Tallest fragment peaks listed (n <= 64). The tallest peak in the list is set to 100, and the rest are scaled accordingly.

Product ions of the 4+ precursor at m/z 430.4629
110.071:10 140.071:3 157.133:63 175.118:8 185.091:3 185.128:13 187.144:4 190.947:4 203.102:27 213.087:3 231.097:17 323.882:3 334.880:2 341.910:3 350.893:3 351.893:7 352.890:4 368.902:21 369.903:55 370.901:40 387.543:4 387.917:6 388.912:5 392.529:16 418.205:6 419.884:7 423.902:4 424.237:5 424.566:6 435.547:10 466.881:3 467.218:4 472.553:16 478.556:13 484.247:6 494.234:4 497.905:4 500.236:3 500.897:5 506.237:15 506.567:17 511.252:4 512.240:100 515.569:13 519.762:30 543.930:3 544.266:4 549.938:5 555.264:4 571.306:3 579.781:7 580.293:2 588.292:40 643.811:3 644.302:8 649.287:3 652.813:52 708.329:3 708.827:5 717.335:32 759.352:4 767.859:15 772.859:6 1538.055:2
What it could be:
* ALTEEHARQQHNER: 0.99
PTMs: none; Bond coverage: 11 of 13; Species: Homo sapiens
What each peak is: y1 175.118 | y3 418.205 | y4 555.264 | y7++ 484.247 | y8++ 519.762 | y9++ 588.292 | y9+++ 392.529 | y10++ 652.813 | y10+++ 435.547 | y11++ 717.335 | y11+++ 478.556 | y12++ 767.859 | y12+++ 512.240 | y13+++ 549.938 | b2 185.128 | b5 544.266 | b12++ 708.329 | b13++ 772.859 | b13+++ 515.569 | y8-NH3++ 511.252 | y9-NH3++ 579.781 | y10-H2O++ 643.811 | y10-NH3++ 644.302 | y11-NH3++ 708.827 | y12-NH3++ 759.352 | a2 157.133 | int. TE-CO 203.102 | int. TE-H2O 213.087 | int. TE 231.097 | Imm-H 110.071

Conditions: The sample material stems from Homo sapiens. Fragmentation was done with HCD.